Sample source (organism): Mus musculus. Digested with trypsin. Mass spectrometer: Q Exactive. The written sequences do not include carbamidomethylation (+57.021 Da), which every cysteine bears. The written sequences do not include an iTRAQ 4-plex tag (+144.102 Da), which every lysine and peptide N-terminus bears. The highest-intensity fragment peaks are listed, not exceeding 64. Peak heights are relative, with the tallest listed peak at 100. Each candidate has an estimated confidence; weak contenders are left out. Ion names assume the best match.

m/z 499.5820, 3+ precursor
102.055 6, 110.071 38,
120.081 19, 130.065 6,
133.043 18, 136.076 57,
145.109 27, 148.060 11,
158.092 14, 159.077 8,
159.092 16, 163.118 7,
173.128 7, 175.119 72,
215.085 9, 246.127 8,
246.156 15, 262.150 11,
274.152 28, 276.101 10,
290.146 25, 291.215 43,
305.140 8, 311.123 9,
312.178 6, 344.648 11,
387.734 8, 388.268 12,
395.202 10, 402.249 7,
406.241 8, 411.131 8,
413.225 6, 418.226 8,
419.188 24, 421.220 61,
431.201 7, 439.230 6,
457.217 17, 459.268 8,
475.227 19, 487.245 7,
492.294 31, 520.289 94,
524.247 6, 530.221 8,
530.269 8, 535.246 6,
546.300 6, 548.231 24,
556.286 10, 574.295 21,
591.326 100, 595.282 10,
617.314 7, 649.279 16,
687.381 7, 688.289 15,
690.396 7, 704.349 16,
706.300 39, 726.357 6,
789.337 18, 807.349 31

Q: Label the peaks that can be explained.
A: immonium E = 102.06, immonium F = 120.08, tag ion = 145.11, y1-NH3 = 158.09, internal-TG = 159.08, y1 = 175.12, a1 = 246.16, b1 = 274.15, y2 = 290.15, y6-H2O(2+) = 344.65, y3 = 419.19, b2 = 421.22, a3 = 492.29, b3 = 520.29, y4-H2O = 530.22, y4 = 548.23, b4 = 591.33, y5 = 649.28, y6-H2O = 688.29, b5 = 690.40, y6 = 706.30, y7-H2O = 789.34, y7 = 807.35

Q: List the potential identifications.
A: EFVAVTGTEEDR
P(correct): 99%

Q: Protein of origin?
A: NSFL1 cofactor p47 (Nsfl1c, Q9CZ44), residues 11 to 22.

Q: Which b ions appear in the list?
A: b1, b2, b3, b4 and b5.

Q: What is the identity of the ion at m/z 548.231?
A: Peak m/z 548.231 -> y4: the last 4 residues (EEDR), charge 1+.

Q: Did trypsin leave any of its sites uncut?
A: Missed cleavages: none.